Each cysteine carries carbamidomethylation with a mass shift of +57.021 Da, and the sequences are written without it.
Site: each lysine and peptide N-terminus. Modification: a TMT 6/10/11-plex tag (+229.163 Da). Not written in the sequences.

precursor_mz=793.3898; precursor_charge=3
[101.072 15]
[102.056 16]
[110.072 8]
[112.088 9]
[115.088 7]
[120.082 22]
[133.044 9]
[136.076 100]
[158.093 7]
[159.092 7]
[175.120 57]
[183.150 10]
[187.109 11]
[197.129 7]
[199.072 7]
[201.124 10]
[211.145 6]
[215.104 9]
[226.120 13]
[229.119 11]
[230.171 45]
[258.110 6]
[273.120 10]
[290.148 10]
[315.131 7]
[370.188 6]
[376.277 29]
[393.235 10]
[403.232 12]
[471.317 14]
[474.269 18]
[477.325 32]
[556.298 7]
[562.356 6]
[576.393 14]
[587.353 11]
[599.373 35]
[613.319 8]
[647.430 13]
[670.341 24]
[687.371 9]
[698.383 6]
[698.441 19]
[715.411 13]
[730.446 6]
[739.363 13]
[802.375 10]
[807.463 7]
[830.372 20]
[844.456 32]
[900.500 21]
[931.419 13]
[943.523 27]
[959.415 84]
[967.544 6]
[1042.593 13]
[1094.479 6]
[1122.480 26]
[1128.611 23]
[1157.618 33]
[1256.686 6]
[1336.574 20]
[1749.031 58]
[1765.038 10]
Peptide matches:
  YYGGCEYVDVVEQLAIDR, 99%
Formula: C103[13C]4H161N24[15N]O34S | Monoisotopic mass: 2377.1463 Da | Bonds covered: 17 of 17 | From protein: Serine hydroxymethyltransferase (glyA, Q0K7W0) | Position in protein: 65-82 | Organism: Cupriavidus necator | Order taken from the database: none
Peak labels:
[101.072 15] = immonium Q
[102.056 16] = immonium E
[110.072 8] = unknown
[112.088 9] = immonium R-NH3
[115.088 7] = unknown
[120.082 22] = unknown
[133.044 9] = immonium C(cam)
[136.076 100] = immonium Y
[158.093 7] = y1-NH3
[159.092 7] = unknown
[175.120 57] = y1
[183.150 10] = unknown
[187.109 11] = internal VD-CO
[197.129 7] = unknown
[199.072 7] = unknown
[201.124 10] = internal VE-CO
[211.145 6] = unknown
[215.104 9] = internal VD
[226.120 13] = unknown
[229.119 11] = internal VE
[230.171 45] = tag ion
[258.110 6] = internal EQ
[273.120 10] = y2-NH3
[290.148 10] = y2
[315.131 7] = unknown
[370.188 6] = unknown
[376.277 29] = unknown
[393.235 10] = b1
[403.232 12] = y3
[471.317 14] = unknown
[474.269 18] = y4
[477.325 32] = unknown
[556.298 7] = b2
[562.356 6] = unknown
[576.393 14] = unknown
[587.353 11] = y5
[599.373 35] = unknown
[613.319 8] = b3
[647.430 13] = unknown
[670.341 24] = b4
[687.371 9] = unknown
[698.383 6] = y6-NH3
[698.441 19] = unknown
[715.411 13] = y6
[730.446 6] = unknown
[739.363 13] = unknown
[802.375 10] = a5
[807.463 7] = unknown
[830.372 20] = b5
[844.456 32] = y7
[900.500 21] = unknown
[931.419 13] = a6
[943.523 27] = y8
[959.415 84] = b6
[967.544 6] = unknown
[1042.593 13] = y9
[1094.479 6] = a7
[1122.480 26] = b7
[1128.611 23] = unknown
[1157.618 33] = y10
[1256.686 6] = y11
[1336.574 20] = b9
[1749.031 58] = unknown
[1765.038 10] = unknown

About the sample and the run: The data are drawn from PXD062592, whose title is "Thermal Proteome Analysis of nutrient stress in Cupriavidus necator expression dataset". The sample was prepared from Cupriavidus necator H16. Experimental condition: strain: H16; material: cells. Cleaved with trypsin. Mass spectrometer: Q Exactive. Multiply charged fragments may be listed at their singly charged m/z, since the data were charge-deconvoluted.